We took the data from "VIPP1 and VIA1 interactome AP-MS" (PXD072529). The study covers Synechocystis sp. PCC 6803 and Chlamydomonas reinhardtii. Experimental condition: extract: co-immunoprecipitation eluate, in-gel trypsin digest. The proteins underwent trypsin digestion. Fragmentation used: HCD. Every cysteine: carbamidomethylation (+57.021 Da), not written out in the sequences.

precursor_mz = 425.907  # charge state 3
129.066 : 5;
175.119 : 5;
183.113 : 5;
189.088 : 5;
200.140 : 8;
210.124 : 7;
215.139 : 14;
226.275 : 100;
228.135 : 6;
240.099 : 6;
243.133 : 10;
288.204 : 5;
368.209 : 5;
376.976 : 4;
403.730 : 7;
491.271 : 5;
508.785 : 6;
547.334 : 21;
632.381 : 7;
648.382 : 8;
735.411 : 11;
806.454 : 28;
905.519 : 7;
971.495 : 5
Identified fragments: 175.119: y1; 189.088: ST internal; 200.140: QV-CO internal; 215.139: a2; 228.135: QV internal; 243.133: b2; 368.209: y6++; 403.730: y7++; 508.785: y9-NH3++; 547.334: y4; 648.382: y5; 735.411: y6; 806.454: y7; 905.519: y8
Suggested sequence: LEQVASTPFKR [99%]
Monoisotopic mass: 1274.6983 Da
Share of listed intensity explained: 49%
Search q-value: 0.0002
Source protein: asparagine--tRNA ligase (CHLRE_03g193800v5, A0A2K3DYJ4)
Protein positions: 330-340
Residues whose order the peaks leave open: L1-E2, P8-K10